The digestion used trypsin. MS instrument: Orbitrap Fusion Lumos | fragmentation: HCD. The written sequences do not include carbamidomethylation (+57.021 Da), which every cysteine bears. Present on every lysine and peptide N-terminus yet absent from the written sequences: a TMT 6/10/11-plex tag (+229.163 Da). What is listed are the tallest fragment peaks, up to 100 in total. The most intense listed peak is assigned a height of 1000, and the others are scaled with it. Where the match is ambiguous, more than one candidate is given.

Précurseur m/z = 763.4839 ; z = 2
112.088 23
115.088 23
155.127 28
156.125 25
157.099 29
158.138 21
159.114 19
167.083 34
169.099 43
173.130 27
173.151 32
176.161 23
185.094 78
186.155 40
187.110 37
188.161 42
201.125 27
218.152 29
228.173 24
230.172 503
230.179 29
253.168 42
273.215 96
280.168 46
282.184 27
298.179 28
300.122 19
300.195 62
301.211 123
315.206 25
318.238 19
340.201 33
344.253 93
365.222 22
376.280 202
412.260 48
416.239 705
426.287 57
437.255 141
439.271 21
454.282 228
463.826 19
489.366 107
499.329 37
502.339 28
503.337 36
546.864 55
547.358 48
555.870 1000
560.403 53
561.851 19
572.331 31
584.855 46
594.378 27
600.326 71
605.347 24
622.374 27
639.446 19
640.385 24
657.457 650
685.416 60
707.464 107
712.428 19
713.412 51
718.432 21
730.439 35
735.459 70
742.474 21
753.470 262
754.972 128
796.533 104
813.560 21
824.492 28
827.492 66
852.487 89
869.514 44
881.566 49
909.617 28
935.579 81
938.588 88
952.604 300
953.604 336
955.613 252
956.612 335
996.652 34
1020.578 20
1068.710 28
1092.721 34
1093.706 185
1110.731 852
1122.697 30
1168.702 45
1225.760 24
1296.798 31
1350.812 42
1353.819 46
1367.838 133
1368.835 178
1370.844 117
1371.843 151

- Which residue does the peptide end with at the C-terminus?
  The residue is lysine (K).

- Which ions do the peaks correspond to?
  imm R-NH3 112.088 | int(PS-CO) 157.099 | int(PS-H2O) 167.083 | int(PA) 169.099 | int(SL-CO) 173.130 | int(PS) 185.094 | int(SL) 201.125 | tag ion 230.172 | a1 273.215 | int(PSL-H2O) 280.168 | int(PAL) 282.184 | int(PSL) 298.179 | int(DPS) 300.122 | b1 301.211 | y1 376.280 | b2 416.239 | int(PSLR) 454.282 | y6²⁺ 463.826 | y2 489.366 | y8-H2O²⁺ 546.864 | y8-NH3²⁺ 547.358 | y8²⁺ 555.870 | y3 560.403 | a4 572.331 | b4 600.326 | int(PSLRPA) 622.374 | y4-H2O 639.446 | y4 657.457 | a5 685.416 | b5 713.412 | parent-NH3²⁺ 754.972 | y5-NH3 796.533 | y5 813.560 | b6-NH3 852.487 | b6 869.514 | y6-NH3 909.617 | y7-NH3 996.652 | b8-NH3 1020.578 | y8-H2O 1092.721 | y8-NH3 1093.706 | y8 1110.731 | y9 1225.760

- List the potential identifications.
  ADPSLRPALK
Reliability: almost certain
Also possible: none in contention

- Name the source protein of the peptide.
  Small ribosomal subunit protein uS9 (rpsI, B8FW05), residues 91 to 100.